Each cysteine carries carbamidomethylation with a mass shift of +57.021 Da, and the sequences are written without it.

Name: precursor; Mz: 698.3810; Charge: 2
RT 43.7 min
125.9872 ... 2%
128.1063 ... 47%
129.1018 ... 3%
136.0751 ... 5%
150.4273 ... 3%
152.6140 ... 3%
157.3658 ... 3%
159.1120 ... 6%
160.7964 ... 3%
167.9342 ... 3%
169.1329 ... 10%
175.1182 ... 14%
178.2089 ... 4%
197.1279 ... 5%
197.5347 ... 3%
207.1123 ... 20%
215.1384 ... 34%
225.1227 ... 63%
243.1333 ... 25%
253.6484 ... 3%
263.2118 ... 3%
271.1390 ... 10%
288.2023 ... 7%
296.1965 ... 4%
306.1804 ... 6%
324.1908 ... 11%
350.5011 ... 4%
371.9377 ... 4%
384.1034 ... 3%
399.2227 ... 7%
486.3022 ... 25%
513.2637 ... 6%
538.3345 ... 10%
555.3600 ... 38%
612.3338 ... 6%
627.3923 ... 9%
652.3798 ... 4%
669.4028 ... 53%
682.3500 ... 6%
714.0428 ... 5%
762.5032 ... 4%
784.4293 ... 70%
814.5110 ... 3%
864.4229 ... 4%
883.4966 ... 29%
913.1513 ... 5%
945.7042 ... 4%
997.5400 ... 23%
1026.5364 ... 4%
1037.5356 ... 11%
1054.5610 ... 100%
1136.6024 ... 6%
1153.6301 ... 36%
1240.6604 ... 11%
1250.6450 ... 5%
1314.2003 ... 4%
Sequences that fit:
- [+42.0106]-LSVGNVDNPGILR (85%)
PTMs: acetylation on the N-terminus
Formula: C60H102N18O20
Explained intensity: 78%
Cleavages seen: 10 of 12
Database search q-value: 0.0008
Taxon: Flavobacterium johnsoniae
Precursor neutral mass: 1394.747 Da
Order taken from the database: P9-I11
Marked peaks:
- 175.1182: y1
- 288.2023: y2
- 555.3600: y5
- 669.4028: y6
- 784.4293: y7
- 883.4966: y8
- 997.5400: y9
- 1054.5610: y10
- 1153.6301: y11
- 1240.6604: y12
- 243.1333: b2
- 399.2227: b4
- 513.2637: b5
- 612.3338: b6
- 538.3345: y5-NH3
- 652.3798: y6-NH3
- 1037.5356: y10-NH3
- 1136.6024: y11-NH3
- 225.1227: b2-H2O
- 324.1908: b3-H2O
- 128.1063: a1
- 215.1384: a2
- 271.1390: internal-VGN

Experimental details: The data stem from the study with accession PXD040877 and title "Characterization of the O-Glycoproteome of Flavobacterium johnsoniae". Species of origin: Flavobacterium johnsoniae UW101. Recorded for this sample: strain: UW101; extract: SDS-PAGE gel bands, trypsin digest. Protein cleavage by trypsin. MS instrument: Orbitrap Fusion Lumos.